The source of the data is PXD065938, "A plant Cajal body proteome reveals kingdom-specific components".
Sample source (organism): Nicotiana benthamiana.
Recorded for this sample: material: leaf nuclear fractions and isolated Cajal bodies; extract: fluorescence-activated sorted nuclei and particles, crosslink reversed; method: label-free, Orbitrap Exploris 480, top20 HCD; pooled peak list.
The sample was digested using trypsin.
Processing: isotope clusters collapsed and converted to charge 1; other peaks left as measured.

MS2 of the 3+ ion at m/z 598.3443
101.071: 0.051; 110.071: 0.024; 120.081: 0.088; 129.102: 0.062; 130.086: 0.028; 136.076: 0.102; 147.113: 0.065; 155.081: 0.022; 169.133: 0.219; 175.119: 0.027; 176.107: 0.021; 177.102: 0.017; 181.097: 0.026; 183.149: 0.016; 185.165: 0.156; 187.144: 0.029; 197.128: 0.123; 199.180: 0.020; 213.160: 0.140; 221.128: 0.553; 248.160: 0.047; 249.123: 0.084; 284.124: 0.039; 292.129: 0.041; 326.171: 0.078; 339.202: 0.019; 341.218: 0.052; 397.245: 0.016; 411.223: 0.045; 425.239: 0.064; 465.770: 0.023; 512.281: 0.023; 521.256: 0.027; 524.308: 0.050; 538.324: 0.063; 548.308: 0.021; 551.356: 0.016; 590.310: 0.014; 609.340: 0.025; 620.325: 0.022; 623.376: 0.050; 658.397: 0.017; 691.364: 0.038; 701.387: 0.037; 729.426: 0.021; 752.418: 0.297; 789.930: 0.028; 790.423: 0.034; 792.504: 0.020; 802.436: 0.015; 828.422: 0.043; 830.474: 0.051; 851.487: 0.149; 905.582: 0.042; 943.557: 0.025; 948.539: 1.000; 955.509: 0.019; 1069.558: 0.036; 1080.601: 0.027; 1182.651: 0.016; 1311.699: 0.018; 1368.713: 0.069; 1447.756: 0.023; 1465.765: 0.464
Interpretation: NKTPAPIQITAEQILR [high, 90%]
Modifications: none; Elemental formula: C79H137N23O24; Calculated mass: 1792.0207 Da; Error: -5.4 ppm; Share of listed intensity explained: 16%; Precursor neutral mass: 1792.011 Da
Marked peaks:
101.071: 0.051 "immonium Q"; 110.071: 0.024 "unassigned"; 120.081: 0.088 "unassigned"; 129.102: 0.062 "unassigned"; 130.086: 0.028 "unassigned"; 136.076: 0.102 "unassigned"; 147.113: 0.065 "unassigned"; 155.081: 0.022 "unassigned"; 169.133: 0.219 "unassigned"; 175.119: 0.027 "y(1)"; 176.107: 0.021 "unassigned"; 177.102: 0.017 "unassigned"; 181.097: 0.026 "unassigned"; 183.149: 0.016 "unassigned"; 185.165: 0.156 "unassigned"; 187.144: 0.029 "unassigned"; 197.128: 0.123 "unassigned"; 199.180: 0.020 "unassigned"; 213.160: 0.140 "unassigned"; 221.128: 0.553 "b(4)++"; 248.160: 0.047 "unassigned"; 249.123: 0.084 "unassigned"; 284.124: 0.039 "unassigned"; 292.129: 0.041 "unassigned"; 326.171: 0.078 "unassigned"; 339.202: 0.019 "unassigned"; 341.218: 0.052 "unassigned"; 397.245: 0.016 "unassigned"; 411.223: 0.045 "unassigned"; 425.239: 0.064 "unassigned"; 465.770: 0.023 "unassigned"; 512.281: 0.023 "b(5)"; 521.256: 0.027 "unassigned"; 524.308: 0.050 "unassigned"; 538.324: 0.063 "unassigned"; 548.308: 0.021 "unassigned"; 551.356: 0.016 "unassigned"; 590.310: 0.014 "unassigned"; 609.340: 0.025 "b(6)"; 620.325: 0.022 "unassigned"; 623.376: 0.050 "unassigned"; 658.397: 0.017 "y(5)"; 691.364: 0.038 "unassigned"; 701.387: 0.037 "unassigned"; 729.426: 0.021 "y(6)"; 752.418: 0.297 "unassigned"; 789.930: 0.028 "unassigned"; 790.423: 0.034 "unassigned"; 792.504: 0.020 "unassigned"; 802.436: 0.015 "unassigned"; 828.422: 0.043 "unassigned"; 830.474: 0.051 "y(7)"; 851.487: 0.149 "unassigned"; 905.582: 0.042 "unassigned"; 943.557: 0.025 "y(8)"; 948.539: 1.000 "unassigned"; 955.509: 0.019 "unassigned"; 1069.558: 0.036 "unassigned"; 1080.601: 0.027 "unassigned"; 1182.651: 0.016 "unassigned"; 1311.699: 0.018 "unassigned"; 1368.713: 0.069 "unassigned"; 1447.756: 0.023 "unassigned"; 1465.765: 0.464 "unassigned"